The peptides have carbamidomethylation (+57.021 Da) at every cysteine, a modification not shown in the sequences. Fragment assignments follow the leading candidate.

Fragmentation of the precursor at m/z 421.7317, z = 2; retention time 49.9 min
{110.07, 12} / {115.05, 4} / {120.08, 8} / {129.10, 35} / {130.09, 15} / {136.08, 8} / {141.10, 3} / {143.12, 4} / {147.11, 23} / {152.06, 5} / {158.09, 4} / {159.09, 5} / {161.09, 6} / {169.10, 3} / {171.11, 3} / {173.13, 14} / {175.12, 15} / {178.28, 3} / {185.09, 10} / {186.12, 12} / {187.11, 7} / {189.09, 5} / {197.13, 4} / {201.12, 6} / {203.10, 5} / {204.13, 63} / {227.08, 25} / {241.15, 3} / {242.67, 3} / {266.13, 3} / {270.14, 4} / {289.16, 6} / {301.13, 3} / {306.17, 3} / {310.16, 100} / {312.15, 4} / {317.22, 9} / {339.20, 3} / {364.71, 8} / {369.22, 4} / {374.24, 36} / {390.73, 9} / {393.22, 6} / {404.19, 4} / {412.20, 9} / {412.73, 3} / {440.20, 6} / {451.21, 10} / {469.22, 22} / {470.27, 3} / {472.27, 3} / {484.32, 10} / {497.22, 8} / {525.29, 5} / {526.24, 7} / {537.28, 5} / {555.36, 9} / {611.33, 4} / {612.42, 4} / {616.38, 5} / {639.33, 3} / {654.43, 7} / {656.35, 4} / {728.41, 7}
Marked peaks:
115.05  b2
129.10  y1-H2O
130.09  y1-NH3
147.11  y1
186.12  y2-H2O
187.11  y2-NH3
204.13  y2
317.22  y3
364.71  y5²⁺
374.24  y4
393.22  y6²⁺
412.73  precursor-H2O²⁺
451.21  b3-H2O
469.22  b3
525.29  int(K(+226.08)GL)
526.24  b4
611.33  a5
639.33  b5
728.41  y5
Top hit: GGK(+226.08)GLGK 0.90
Formula: C36H63N11O10S; Calculated mass: 841.4480 Da; Intensity explained: 43%; Protein's organism: Mus musculus; Precursor neutral mass: 841.449 Da; Order not fixed by the main ion series: none

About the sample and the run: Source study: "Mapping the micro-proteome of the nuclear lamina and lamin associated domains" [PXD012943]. Species sampled: Mus musculus. Enzyme used for proteolysis: trypsin. Spectra were acquired by HCD fragmentation; the instrument was LTQ Orbitrap.